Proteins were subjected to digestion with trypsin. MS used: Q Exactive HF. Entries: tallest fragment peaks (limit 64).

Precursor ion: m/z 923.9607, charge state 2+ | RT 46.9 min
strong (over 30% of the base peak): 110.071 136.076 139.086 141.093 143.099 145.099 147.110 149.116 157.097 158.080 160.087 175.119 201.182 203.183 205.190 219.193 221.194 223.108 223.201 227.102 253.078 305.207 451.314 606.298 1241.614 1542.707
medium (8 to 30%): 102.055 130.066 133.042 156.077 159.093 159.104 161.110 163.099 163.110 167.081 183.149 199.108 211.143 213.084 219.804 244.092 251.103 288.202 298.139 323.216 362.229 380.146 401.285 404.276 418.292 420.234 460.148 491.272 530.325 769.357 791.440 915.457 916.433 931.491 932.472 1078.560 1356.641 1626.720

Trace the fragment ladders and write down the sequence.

A precursor at m/z 923.9607 with charge 2+ means a neutral mass of 1845.907 Da.

In the y series, reading runs from the C-terminus and begins at water plus a proton (19.018):
y1 175.119: +156.101 = R
y2 288.202: +113.083 = L/I
y3 401.285: +113.083 = L/I
y4 530.325: +129.040 = E
y(n) 931.491: +401.166 = a stretch that the mass alone does not identify
y(n) 1078.560: +147.069 = F
y(n) 1241.614: +163.054 = Y
y(n) 1356.641: +115.027 = D
Beyond the last y ion, up to the whole peptide (MH+): 490.27 = a gap consistent with W, or A + D, or E + G, after taking off the terminal +304.21

b ions: N-terminus first, starting mass one proton (1.007):
b1 362.229: +361.222 = G with the terminal +304.21
b2 491.272: +129.043 = E
b3 606.298: +115.026 = D
b4 769.357: +163.059 = Y
b5 916.433: +147.076 = F

Together the steps give [iTRAQ8plex]-GEDYF(401.166 Da)ELLR, with each open stretch written as its mass. Leu and Ile weigh the same, so both are written L.

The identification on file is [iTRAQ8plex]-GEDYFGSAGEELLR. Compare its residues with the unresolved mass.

GSAGE accounts for the 401.166 gap (calc. 401.155).
Total: 1845.905 Da calculated, 1845.907 Da from the precursor.

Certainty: 0.99
Explained peaks:
ion	m/z
immonium E	102.055
immonium Y	136.076
y1+	175.119
y2+	288.202
b1+	362.229
y3+	401.285
b2+	491.272
y4+	530.325
b3+	606.298
b4+	769.357
prec-NH3++	915.457
b5+	916.433
y9+	931.491
y10+	1078.560
y11+	1241.614
y12+	1356.641